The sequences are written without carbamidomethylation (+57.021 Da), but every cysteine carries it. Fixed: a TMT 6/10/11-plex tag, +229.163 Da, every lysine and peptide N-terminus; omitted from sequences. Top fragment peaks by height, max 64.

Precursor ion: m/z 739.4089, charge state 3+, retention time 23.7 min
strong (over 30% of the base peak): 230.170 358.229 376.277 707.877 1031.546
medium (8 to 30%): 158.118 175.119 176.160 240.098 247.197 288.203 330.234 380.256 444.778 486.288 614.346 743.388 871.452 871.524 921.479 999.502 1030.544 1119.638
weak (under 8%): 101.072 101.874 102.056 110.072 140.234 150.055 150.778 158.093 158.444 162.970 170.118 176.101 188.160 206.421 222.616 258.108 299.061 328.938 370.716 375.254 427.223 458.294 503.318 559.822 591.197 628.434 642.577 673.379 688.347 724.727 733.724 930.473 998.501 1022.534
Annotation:
ion	m/z
Imm-Q	101.072
Imm-E	102.056
cleaved tag	230.170
a1	330.234
b1	358.229
y1	376.277
y4++	380.256
y5++	444.778
a2	458.294
b2	486.288
y7++	559.822
b3	614.346
y3-NH3	628.434
y9++	673.379
precursor-NH3+++	733.724
b4	743.388
b5	871.452
y5-NH3	871.524
y13-NH3++	921.479
b6	999.502
Likeliest peptide: QQQEQQVTEENLRK - 0.99
Modifications: only the fixed ones
Chemical formula: C87[13C]8H160N26[15N]2O32
Calculated monoisotopic mass: 2215.1963 Da
Precursor mass error: +3.9 ppm
Bonds covered: 10 of 13
Protein match: Plasmalemma vesicle-associated protein (Plvap, Q91VC4)
Residues: 206-219
Precursor neutral mass: 2215.205 Da

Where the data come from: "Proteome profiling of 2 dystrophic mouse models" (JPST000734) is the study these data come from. Source organism: Mus musculus. The sample: strain: C57BL/6 background; material: tibialis anterior muscle; health: mixed: healthy and Duchenne muscular dystrophy models; time: 16 weeks of age; multiplexed genotypes: wild type, mdx, mdx52 (3 mice each); fraction: IEF fraction 70. The peptides come from proteins digested with trypsin. The peptide ions were fragmented by HCD; the mass spectrometer was Q Exactive.